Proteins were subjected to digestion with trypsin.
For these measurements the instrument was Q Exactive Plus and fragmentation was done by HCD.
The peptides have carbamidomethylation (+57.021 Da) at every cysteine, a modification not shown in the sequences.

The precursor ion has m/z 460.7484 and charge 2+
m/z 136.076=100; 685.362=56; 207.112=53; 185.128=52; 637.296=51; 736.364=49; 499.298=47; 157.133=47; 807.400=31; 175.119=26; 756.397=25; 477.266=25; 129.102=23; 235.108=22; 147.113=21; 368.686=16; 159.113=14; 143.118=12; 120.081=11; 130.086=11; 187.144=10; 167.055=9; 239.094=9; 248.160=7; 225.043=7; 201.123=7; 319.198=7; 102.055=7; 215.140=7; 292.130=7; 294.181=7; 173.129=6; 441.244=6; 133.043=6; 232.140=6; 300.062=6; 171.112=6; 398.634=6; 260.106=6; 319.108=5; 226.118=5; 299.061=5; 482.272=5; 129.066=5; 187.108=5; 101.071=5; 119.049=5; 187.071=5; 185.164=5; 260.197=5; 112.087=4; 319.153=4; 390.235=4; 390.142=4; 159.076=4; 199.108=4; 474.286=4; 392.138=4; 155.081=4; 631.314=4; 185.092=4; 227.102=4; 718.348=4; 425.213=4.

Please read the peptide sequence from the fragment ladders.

Given a precursor m/z of 460.7484 and a charge of 2+, the neutral mass equals 919.482 Da.

y series, read from the C-terminus, starting from water plus a proton (19.018):
y1 147.113: +128.095 = K
y2 248.160: +101.047 = T
y3 319.198: +71.038 = A
y4 390.235: +71.037 = A
y5 477.266: +87.031 = S
y6 637.296: +160.030 = C(+57.02)
y7 736.364: +99.068 = V
y8 807.400: +71.036 = A
Intact peptide (MH+) less the final y ion: 113.09 = L/I

The matched peptide is LAVCSAATK, calculated mass 919.480 Da. These steps cannot tell L from I.

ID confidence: 99%
What each peak is:
m/z 185.128: b2
m/z 637.296: y6
m/z 736.364: y7
m/z 157.133: a2
m/z 807.400: y8
m/z 477.266: y5
m/z 129.102: y1-H2O
m/z 147.113: y1
m/z 368.686: y7^2
m/z 130.086: y1-NH3
m/z 248.160: y2
m/z 319.198: y3
m/z 133.043: imm C(cam)
m/z 319.108: internal CSA
m/z 187.108: y4-NH3^2
m/z 319.153: y6^2
m/z 390.235: y4
m/z 390.142: internal CSAA
m/z 718.348: y7-H2O